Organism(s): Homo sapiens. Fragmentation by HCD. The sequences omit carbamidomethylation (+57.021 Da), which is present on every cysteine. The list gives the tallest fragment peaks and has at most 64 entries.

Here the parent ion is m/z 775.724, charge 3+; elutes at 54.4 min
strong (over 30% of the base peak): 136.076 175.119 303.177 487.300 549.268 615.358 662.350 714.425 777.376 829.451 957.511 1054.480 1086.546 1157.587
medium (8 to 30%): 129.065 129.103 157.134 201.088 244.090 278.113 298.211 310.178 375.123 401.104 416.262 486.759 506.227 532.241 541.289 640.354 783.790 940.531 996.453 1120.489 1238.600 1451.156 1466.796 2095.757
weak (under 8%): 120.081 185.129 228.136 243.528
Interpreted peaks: [(136.076, "Y immonium"), (157.134, "int LA-CO"), (175.119, "y(1)"), (185.129, "int LA"), (201.088, "int AE"), (228.136, "int NL"), (278.113, "int YN"), (303.177, "y(2)"), (416.262, "y(3)"), (487.300, "y(4)"), (506.227, "int IDYN"), (532.241, "b(5)-H2O"), (615.358, "y(5)"), (714.425, "y(6)"), (829.451, "y(7)"), (957.511, "y(8)"), (1086.546, "y(9)"), (1157.587, "y(10)")]
Potential peptides:
1) [Acetyl]-SYSGIIDYNLAEQDVQALQR [90%]
PTMs: acetylation on the N-terminus; Calculated monoisotopic mass: 2324.1285 Da; Cleavages seen: 10 of 19; From protein: Annexin A9 (ANXA9, O76027); Neutral mass: 2324.150 Da